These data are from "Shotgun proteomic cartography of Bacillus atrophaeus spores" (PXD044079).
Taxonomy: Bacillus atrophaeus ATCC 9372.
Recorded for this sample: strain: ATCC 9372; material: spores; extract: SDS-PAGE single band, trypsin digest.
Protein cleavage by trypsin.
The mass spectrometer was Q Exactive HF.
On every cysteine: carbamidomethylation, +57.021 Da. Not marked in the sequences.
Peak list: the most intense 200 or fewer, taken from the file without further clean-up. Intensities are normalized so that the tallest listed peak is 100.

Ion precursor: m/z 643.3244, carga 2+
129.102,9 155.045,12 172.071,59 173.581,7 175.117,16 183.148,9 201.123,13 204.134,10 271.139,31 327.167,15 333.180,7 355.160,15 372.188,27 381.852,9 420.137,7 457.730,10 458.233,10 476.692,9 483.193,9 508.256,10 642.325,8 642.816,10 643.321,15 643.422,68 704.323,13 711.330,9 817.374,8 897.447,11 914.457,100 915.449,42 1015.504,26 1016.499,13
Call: GNVTPIQQDEGK
Estimated confidence: very high, 99%
Also possible: nothing close
PTMs: none | Calculated monoisotopic mass: 1284.6310 Da | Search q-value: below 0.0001 | Protein: Methionyl-tRNA formyltransferase (fmt, A0ABM5LW81) | Protein positions: 187-198 | Species: Bacillus atrophaeus | Order not fixed by the main ion series: G1-N2, P5-I6, Q7-D9, G11-K12
Ion assignments:
mz,ion
204.13,y2
333.18,y3
704.32,y6
914.46,y8
457.73,y8++
1015.50,y9
508.26,y9++
172.07,b2
271.14,b3
372.19,b4
129.10,y1-H2O
155.05,b2-NH3
355.16,b4-NH3
643.32,prec++
201.12,VT internal
711.33,PIQQDE internal
458.23,y8++ iso1
1016.50,y9 iso1